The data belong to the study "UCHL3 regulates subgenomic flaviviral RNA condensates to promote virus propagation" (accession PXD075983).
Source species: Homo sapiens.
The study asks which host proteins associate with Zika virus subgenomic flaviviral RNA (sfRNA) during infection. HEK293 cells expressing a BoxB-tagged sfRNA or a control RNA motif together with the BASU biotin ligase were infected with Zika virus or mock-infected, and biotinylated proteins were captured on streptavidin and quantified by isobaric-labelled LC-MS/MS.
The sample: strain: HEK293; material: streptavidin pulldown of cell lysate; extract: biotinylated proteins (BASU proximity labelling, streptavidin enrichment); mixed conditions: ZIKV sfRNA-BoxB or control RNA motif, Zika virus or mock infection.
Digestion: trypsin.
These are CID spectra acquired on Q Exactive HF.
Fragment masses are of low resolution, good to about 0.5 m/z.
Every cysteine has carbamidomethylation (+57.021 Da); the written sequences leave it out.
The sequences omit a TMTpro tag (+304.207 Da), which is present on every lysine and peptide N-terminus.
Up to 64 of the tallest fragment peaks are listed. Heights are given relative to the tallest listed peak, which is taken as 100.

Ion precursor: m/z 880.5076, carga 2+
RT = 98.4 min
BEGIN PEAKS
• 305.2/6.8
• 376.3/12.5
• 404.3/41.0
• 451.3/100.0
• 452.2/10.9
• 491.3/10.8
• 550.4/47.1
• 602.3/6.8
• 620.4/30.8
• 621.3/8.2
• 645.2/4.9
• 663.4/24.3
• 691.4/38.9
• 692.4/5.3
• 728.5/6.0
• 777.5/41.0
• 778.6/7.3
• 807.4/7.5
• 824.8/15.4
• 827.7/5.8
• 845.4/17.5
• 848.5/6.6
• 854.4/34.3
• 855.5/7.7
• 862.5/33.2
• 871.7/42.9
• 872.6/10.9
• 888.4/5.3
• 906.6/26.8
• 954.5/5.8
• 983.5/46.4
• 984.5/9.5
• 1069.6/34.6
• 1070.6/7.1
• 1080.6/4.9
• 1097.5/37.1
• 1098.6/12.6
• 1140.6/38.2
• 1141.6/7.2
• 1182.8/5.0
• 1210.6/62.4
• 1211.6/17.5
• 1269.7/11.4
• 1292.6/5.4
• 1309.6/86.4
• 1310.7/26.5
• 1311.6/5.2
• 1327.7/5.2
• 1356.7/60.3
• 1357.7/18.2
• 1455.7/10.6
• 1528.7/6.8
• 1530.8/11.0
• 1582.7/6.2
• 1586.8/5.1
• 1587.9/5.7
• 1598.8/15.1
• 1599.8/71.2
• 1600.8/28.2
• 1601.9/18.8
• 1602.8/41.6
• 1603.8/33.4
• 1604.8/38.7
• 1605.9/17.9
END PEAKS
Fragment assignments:
451.3,y1 +K
550.4,y2 +V
663.4,y3 +L
777.5,y4 +N
906.6,y5 +E
1069.6,y6 +Y
1140.6,y7 +A
1269.7,y8 +E
1356.7,y9 +S
404.3,b1 +V
491.3,b2 +S
620.4,b3 +E
691.4,b4 +A
854.4,b5 +Y
983.5,b6 +E
1097.5,b7 +N
1210.6,b8 +L
1309.6,b9 +V
888.4,y5-H2O
602.3,b3-H2O
1080.6,b7-NH3
1292.6,b9-NH3
376.3,a1
871.7,p-H2O++
452.2,y1 isotope
621.3,b3 isotope
692.4,b4 isotope
778.6,y4 isotope
855.5,b5 isotope
984.5,b6 isotope
1070.6,y6 isotope
1098.6,b7 isotope
1141.6,y7 isotope
1211.6,b8 isotope
1310.7,b9 isotope
1357.7,y9 isotope
Proposed peptide: VSEAYENLVK
Confidence: very high
Alternative assignments: none in contention
Calculated mass: 1759.0013 Da | Share of listed intensity explained: 69% | Bonds covered: 9 of 9 | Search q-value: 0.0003 | Taxon: Homo sapiens